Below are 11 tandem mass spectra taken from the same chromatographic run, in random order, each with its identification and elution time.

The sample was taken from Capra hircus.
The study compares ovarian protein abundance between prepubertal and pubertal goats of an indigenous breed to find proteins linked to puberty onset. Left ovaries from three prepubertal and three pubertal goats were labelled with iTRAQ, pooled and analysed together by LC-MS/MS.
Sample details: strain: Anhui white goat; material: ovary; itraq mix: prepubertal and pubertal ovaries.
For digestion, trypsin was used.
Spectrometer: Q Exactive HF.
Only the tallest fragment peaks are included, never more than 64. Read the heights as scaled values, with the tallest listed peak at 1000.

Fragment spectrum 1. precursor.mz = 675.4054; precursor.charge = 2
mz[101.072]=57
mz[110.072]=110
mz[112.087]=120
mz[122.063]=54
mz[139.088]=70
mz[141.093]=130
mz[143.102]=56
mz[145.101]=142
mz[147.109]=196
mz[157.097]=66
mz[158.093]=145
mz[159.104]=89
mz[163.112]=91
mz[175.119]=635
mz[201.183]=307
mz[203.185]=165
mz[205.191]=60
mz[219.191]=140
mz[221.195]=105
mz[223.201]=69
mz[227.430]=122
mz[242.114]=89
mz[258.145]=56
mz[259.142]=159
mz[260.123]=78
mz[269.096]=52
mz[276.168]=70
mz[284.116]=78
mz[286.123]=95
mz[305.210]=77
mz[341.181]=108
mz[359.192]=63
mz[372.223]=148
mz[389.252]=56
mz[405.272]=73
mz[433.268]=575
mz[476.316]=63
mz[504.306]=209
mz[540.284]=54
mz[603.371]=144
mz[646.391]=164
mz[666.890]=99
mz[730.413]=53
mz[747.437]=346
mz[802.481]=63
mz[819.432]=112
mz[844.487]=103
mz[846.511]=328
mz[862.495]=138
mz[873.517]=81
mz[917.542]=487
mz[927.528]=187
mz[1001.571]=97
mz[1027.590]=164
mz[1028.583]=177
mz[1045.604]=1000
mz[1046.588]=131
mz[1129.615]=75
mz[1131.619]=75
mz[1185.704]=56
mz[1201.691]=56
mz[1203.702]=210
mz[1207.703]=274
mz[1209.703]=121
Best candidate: (itraq8)-QAVTGTVLTR, very high, 99%
Fragment assignments:
immonium Q	101.072
immonium R-NH3	112.087
y1-NH3	158.093
y1	175.119
int(TGT-H2O)	242.114
int(VTG)	258.145
y2-NH3	259.142
int(TGT)	260.123
y2	276.168
int(VTGT)	359.192
y3-NH3	372.223
y3	389.252
a1	405.272
b1	433.268
a2	476.316
b2	504.306
b3	603.371
y6	646.391
p-NH3++	666.890
y7-NH3	730.413
y7	747.437
b6-H2O	844.487
y8	846.511
b6	862.495
y9	917.542
RT: 32.5 min

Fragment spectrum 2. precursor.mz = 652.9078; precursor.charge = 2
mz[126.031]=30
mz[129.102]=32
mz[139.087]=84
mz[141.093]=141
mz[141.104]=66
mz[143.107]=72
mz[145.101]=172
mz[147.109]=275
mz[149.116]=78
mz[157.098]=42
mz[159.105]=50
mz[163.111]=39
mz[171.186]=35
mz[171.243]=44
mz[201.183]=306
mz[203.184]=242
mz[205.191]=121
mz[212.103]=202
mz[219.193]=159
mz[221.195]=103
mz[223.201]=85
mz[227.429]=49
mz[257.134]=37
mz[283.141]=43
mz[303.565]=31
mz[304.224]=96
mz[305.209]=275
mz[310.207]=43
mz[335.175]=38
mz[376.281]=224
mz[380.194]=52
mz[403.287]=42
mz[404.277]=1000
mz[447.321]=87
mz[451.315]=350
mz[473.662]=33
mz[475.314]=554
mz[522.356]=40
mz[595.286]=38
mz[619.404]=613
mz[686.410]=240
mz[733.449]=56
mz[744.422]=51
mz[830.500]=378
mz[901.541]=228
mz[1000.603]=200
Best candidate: (itraq8)-VAPNPAK(itraq8), very high, 99%
Fragment assignments:
int(PN)	212.103
whole tag	305.209
a1	376.281
int(APNP)	380.194
b1	404.277
a2	447.321
y1	451.315
b2	475.314
y2	522.356
y3	619.404
b4	686.410
y4	733.449
y5	830.500
y6	901.541
RT: 25.5 min

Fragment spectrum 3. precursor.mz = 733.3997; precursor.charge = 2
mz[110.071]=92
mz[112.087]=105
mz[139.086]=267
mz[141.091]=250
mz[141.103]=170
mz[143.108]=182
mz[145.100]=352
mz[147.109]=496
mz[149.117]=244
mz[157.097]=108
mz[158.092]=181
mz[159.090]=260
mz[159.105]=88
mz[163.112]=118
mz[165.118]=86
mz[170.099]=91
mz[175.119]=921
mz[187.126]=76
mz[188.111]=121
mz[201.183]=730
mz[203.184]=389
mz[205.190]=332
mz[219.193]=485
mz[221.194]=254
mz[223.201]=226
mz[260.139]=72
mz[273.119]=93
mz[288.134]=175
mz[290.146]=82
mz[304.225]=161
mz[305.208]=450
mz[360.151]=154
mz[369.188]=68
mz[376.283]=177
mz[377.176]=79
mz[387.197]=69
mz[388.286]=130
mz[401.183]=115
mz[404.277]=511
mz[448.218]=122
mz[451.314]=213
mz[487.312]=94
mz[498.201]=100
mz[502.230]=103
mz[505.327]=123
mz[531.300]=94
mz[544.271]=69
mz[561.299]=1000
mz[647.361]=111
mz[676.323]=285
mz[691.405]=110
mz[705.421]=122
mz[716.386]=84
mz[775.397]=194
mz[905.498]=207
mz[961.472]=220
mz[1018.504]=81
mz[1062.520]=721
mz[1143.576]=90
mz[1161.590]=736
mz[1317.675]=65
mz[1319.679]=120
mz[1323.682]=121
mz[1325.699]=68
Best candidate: (itraq8)-VTWVDLASDR, very high, 99%
Fragment assignments:
immonium R-NH3	112.087
y1-NH3	158.092
immonium W	159.090
y1	175.119
y2-NH3	273.119
y2	290.146
y3-NH3	360.151
a1	376.283
y3	377.176
int(WVD)	401.183
b1	404.277
y4	448.218
b2-H2O	487.312
int(TWVD)	502.230
b2	505.327
y5-NH3	544.271
y5	561.299
y6	676.323
b3	691.405
y7	775.397
b5	905.498
y8	961.472
y9	1062.520
RT: 47.7 min

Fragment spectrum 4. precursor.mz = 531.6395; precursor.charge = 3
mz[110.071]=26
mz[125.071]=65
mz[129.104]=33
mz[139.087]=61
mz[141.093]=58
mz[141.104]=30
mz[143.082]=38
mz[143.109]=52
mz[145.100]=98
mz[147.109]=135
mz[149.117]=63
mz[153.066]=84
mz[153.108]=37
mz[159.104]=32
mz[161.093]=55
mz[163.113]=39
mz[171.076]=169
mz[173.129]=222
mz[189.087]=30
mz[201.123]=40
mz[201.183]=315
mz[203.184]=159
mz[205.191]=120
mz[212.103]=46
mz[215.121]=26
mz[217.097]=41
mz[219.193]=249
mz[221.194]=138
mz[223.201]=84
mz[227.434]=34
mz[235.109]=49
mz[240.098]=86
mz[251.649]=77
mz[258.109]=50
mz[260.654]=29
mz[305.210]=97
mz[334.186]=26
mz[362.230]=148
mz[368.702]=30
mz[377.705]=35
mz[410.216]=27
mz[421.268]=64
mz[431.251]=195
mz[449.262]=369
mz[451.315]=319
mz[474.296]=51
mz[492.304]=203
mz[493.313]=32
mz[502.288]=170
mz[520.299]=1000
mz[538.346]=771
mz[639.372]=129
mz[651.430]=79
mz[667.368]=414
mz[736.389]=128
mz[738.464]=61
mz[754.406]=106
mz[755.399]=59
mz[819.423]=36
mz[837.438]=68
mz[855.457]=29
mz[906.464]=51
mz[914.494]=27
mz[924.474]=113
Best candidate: (itraq8)-GSAFSTSISK(itraq8), very high, 99%
Fragment assignments:
int(ST-CO)	161.093
int(ST-H2O)	171.076
int(SI-CO)	173.129
int(ST)	189.087
int(SI)	201.123
whole tag	305.210
b1	362.230
a2	421.268
b2-H2O	431.251
b2	449.262
y1	451.315
a3	492.304
b3-H2O	502.288
b3	520.299
y2	538.346
a4	639.372
y3	651.430
b4	667.368
b5-H2O	736.389
y4	738.464
b5	754.406
b6-H2O	837.438
b7-H2O	924.474
RT: 33.9 min

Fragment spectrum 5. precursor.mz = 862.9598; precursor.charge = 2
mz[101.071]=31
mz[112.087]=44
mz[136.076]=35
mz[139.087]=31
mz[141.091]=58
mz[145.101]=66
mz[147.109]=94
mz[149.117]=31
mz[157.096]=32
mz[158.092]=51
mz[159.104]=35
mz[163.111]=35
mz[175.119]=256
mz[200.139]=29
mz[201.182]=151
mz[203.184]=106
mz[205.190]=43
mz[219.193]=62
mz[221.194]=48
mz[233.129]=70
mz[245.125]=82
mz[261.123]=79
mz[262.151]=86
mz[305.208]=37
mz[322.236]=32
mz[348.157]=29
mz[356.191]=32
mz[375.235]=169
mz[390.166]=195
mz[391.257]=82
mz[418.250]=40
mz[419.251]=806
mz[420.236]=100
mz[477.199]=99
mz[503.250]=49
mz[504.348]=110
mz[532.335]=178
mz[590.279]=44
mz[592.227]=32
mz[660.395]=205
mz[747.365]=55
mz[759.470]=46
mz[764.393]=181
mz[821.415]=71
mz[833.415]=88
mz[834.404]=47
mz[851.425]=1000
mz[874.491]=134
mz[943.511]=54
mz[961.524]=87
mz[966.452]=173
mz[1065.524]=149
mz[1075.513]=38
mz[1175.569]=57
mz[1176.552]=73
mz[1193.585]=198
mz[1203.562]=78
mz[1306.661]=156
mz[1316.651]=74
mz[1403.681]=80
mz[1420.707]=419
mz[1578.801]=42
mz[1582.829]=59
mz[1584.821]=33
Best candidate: (itraq8)-NIQVDSPYEISR, very high, 99%
Fragment assignments:
immonium Q	101.071
immonium R-NH3	112.087
immonium Y	136.076
y1-NH3	158.092
y1	175.119
int(PY-CO)	233.129
y2-NH3	245.125
int(PY)	261.123
y2	262.151
int(SPY)	348.157
y3	375.235
int(PYE)	390.166
a1	391.257
b1	419.251
int(SPYE)	477.199
int(PYEI)	503.250
a2	504.348
b2	532.335
int(PYEIS)	590.279
b3	660.395
y6-NH3	747.365
b4	759.470
y6	764.393
y7-H2O	833.415
y7-NH3	834.404
y7	851.425
b5	874.491
b6-H2O	943.511
b6	961.524
y8	966.452
y9	1065.524
y10-H2O	1175.569
y10-NH3	1176.552
y10	1193.585
y11	1306.661
RT: 37.8 min

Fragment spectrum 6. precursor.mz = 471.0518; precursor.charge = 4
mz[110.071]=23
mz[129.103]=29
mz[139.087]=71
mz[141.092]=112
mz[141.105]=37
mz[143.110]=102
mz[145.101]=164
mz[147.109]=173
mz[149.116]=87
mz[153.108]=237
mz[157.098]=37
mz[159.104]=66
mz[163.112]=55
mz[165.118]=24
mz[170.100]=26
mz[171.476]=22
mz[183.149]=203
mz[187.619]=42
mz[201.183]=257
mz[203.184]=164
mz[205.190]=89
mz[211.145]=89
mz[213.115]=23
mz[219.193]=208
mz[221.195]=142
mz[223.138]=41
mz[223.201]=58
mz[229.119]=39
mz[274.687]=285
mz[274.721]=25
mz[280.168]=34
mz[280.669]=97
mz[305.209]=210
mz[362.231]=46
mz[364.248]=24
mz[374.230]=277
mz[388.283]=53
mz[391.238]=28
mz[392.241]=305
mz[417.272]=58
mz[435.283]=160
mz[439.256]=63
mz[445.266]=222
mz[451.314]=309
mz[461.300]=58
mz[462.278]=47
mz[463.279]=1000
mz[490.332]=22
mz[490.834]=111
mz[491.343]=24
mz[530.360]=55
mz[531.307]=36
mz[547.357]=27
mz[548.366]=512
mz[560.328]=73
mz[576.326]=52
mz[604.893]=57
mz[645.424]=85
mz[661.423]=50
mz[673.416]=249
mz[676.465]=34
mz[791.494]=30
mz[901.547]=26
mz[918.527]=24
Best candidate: (itraq8)-SAPILDK(itraq8)PK(itraq8), very high, 99%
Fragment assignments:
y2++	274.687
whole tag	305.209
a1	364.248
b1	392.241
a2	435.283
b2-H2O	445.266
y1	451.314
b2	463.279
y3++	490.834
y2-H2O	530.360
y2	548.366
b3	560.328
y5++	604.893
y6++	661.423
b4	673.416
RT: 31.3 min

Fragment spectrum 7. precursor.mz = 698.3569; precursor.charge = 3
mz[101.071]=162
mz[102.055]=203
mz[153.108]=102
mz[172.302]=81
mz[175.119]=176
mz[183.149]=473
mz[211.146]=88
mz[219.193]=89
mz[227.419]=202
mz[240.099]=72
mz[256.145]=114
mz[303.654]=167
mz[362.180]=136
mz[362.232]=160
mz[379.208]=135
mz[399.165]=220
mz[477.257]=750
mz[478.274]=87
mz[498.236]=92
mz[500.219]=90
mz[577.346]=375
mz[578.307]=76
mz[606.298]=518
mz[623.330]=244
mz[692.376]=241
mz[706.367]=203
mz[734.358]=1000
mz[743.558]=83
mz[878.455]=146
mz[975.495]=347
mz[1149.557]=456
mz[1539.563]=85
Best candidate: (itraq8)-GDEQPISSPWDVVFGR, very high, 99%
Fragment assignments:
immonium Q	101.071
immonium E	102.055
y1	175.119
y3-NH3	362.180
b1	362.232
y3	379.208
int(PWD)	399.165
b2	477.257
y4	478.274
int(PWDV)	498.236
y5	577.346
a3	578.307
b3	606.298
y6	692.376
a4	706.367
b4	734.358
y7	878.455
y8	975.495
y10	1149.557
RT: 56.4 min

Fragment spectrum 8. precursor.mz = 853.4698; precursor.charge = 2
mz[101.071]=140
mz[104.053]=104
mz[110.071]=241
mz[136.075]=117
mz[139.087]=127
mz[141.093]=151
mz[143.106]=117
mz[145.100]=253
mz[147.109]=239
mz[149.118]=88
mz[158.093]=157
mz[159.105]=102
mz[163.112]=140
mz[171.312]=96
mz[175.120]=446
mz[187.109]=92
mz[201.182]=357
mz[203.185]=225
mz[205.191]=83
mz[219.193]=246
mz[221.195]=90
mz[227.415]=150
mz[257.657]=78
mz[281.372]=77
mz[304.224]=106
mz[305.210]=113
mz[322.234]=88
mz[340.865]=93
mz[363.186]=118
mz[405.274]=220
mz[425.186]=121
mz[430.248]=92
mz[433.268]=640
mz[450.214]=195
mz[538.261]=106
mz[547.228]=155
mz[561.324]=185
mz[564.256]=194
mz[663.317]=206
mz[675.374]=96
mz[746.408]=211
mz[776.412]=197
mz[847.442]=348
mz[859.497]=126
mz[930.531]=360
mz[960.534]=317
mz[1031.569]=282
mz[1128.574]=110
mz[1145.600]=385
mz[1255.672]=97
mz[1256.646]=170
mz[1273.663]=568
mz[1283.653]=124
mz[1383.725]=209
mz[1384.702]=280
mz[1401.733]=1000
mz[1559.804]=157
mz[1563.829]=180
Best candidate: (itraq8)-QQNALAIVNSGMR, very high, 99%
Fragment assignments:
immonium Q	101.071
immonium M	104.053
y1-NH3	158.093
y1	175.120
whole tag	305.210
y3	363.186
a1	405.274
b1	433.268
y4	450.214
y5-NH3	547.228
b2	561.324
y5	564.256
y6	663.317
b3	675.374
b4	746.408
y7	776.412
y8	847.442
b5	859.497
b6	930.531
y9	960.534
y10	1031.569
y11-NH3	1128.574
y11	1145.600
y12-H2O	1255.672
y12-NH3	1256.646
y12	1273.663
RT: 41.0 min

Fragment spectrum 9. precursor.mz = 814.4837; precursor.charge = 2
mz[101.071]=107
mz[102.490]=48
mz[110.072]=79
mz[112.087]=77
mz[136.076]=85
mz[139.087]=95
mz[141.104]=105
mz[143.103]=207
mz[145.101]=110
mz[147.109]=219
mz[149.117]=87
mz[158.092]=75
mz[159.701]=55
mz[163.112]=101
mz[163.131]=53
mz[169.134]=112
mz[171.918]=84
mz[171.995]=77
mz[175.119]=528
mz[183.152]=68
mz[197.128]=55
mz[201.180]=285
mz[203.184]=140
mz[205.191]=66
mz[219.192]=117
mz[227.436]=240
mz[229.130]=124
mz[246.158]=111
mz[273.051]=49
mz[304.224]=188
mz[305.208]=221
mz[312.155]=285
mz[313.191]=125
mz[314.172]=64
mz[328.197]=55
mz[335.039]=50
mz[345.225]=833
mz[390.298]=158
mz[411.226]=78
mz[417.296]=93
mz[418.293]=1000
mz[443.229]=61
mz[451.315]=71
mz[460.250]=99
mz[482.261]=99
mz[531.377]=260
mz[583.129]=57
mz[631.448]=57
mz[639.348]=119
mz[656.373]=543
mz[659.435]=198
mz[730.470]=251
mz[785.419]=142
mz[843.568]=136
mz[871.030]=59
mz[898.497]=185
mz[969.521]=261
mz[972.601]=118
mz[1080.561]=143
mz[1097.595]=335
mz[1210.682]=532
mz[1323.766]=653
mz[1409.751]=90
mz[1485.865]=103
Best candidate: (itraq8)-LLQALEPVDVAR, very high, 99%
Fragment assignments:
immonium Q	101.071
immonium R-NH3	112.087
y1-NH3	158.092
int(PV-CO)	169.134
y1	175.119
int(PV)	197.128
y2-NH3	229.130
y2	246.158
int(PVD)	312.155
int(ALE)	314.172
y3-NH3	328.197
y3	345.225
a1	390.298
int(ALEP)	411.226
b1	418.293
y4-NH3	443.229
y4	460.250
int(PVDVA)	482.261
b2	531.377
a3	631.448
y6-NH3	639.348
y6	656.373
b3	659.435
b4	730.470
y7	785.419
b5	843.568
y8	898.497
y9	969.521
b6	972.601
y10-NH3	1080.561
y10	1097.595
y11	1210.682
RT: 55.7 min

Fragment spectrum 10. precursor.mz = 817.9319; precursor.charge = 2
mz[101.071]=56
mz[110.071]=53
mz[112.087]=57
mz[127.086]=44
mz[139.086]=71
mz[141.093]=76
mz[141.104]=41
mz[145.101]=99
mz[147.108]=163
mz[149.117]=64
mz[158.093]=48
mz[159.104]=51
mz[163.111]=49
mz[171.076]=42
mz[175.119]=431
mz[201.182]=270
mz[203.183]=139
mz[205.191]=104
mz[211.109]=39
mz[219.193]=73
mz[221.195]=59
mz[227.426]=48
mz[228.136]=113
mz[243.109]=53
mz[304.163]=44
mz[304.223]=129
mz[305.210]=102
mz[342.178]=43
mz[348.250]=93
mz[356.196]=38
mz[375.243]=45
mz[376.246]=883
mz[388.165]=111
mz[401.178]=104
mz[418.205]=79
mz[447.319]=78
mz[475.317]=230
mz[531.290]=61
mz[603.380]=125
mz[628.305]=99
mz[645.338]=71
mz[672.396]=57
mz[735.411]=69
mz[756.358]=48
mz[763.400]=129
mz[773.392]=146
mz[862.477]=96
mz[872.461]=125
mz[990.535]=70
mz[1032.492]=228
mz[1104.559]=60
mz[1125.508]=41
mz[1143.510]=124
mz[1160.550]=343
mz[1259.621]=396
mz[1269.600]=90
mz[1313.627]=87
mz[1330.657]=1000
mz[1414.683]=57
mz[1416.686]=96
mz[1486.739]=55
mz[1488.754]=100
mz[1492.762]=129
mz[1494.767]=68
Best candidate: (itraq8)-AVQC(cam)VQNLNER, very high, 99%
Fragment assignments:
immonium Q	101.071
immonium R-NH3	112.087
y1-NH3	158.093
y1	175.119
int(VQ)	228.136
int(QN)	243.109
y2	304.163
int(VQN)	342.178
a1	348.250
int(QNL)	356.196
b1	376.246
int(VQC(cam))	388.165
y3-NH3	401.178
y3	418.205
a2	447.319
b2	475.317
y4	531.290
b3	603.380
y5-NH3	628.305
y5	645.338
a4	735.411
y6-NH3	756.358
b4	763.400
y6	773.392
b5	862.477
y7	872.461
b6	990.535
y8	1032.492
y9-NH3	1143.510
y9	1160.550
y10	1259.621
RT: 31.8 min

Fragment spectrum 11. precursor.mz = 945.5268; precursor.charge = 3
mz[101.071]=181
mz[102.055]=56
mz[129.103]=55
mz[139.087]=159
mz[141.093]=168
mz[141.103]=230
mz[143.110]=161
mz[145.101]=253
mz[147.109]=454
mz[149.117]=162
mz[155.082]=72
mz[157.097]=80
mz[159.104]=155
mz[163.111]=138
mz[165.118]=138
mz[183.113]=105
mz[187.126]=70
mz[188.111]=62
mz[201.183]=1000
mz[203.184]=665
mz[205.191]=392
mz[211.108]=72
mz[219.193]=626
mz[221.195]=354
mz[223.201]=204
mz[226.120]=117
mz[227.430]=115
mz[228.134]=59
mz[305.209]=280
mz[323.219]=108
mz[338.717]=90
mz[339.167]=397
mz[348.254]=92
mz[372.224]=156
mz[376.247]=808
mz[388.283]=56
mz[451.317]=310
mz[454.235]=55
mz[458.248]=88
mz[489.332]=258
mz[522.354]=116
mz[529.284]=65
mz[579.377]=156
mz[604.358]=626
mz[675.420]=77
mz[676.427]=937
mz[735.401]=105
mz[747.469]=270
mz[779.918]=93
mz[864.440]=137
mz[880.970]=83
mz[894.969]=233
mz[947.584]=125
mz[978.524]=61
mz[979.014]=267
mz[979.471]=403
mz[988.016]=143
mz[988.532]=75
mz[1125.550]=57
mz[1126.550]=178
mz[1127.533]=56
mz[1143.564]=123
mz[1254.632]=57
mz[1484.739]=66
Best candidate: (itraq8)-ALDMEDFK(itraq8)TEVSIAPGAK(itraq8), very high, 99%
Fragment assignments:
immonium E	102.055
int(APG)	226.120
y4++	338.717
a1	348.254
b1	376.247
y1	451.317
b2	489.332
y2	522.354
y3	579.377
b3	604.358
y4	676.427
b4	735.401
y5	747.469
b8++	779.918
b5	864.440
b10++	894.969
y7	947.584
b12-H2O++	979.014
b6	979.471
b12++	988.016
b7	1126.550
RT: 48.0 min